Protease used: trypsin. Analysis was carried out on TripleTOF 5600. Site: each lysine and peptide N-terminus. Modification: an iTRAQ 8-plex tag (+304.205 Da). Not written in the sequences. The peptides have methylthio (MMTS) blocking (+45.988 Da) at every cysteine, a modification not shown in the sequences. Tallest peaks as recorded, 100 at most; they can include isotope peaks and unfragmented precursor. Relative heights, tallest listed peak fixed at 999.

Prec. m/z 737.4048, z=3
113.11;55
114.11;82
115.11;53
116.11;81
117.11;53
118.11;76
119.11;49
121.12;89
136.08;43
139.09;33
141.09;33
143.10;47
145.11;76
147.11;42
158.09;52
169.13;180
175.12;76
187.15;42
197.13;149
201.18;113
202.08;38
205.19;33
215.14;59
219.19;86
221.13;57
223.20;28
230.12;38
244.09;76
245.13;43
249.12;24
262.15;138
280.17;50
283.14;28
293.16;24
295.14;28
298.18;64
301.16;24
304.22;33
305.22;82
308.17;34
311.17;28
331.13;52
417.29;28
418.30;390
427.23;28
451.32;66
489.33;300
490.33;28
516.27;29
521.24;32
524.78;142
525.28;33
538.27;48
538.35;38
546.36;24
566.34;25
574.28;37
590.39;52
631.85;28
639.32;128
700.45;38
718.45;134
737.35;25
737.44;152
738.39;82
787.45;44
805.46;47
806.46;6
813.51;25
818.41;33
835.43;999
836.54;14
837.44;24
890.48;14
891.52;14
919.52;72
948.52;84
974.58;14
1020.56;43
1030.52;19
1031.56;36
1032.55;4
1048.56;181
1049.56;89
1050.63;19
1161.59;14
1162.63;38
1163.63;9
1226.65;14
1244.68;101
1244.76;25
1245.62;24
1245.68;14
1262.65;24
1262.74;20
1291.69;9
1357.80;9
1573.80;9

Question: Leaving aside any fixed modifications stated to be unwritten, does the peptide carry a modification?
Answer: The answer is no.

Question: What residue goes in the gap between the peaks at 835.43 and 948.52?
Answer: That is a gap of 113.09, so it matches leucine or isoleucine (L/I) (residue mass 113.08).

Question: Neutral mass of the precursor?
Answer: 2209.193 Da = 3 × (m/z − 1.00728).

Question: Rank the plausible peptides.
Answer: LATQSNEITIPVTFESR
Reliability: 99%

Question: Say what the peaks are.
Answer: y1 (175.12), y2 (262.15), y4 (538.27), y5 (639.32), y7 (835.43), y8 (948.52), y9(2+) (525.28), y10 (1162.63), y11 (1291.69), b1 (418.30), b2 (489.33), b3 (590.39), b4 (718.45), b6 (919.52), b7 (1048.56), y1-NH3 (158.09), y2-NH3 (245.13), y4-NH3 (521.24), y7-NH3 (818.41), y9-H2O (1031.56), y9-NH3 (1032.55), y9-H2O(2+) (516.27), b9-H2O (1244.68), a6 (891.52), PV-CO internal (169.13), IT-CO internal (187.15), PV internal (197.13), SN internal (202.08), IT internal (215.14), NE internal (244.09), PVT-H2O internal (280.17), PVT internal (298.18), SNE internal (331.13), intact tag (305.22), reporter ion (113.11), reporter ion (114.11), reporter ion (115.11), reporter ion (116.11), reporter ion (117.11), reporter ion (118.11), reporter ion (119.11), reporter ion (121.12), b2+i (490.33), b7+i (1049.56), y10+i (1163.63), b9-H2O+i (1245.68)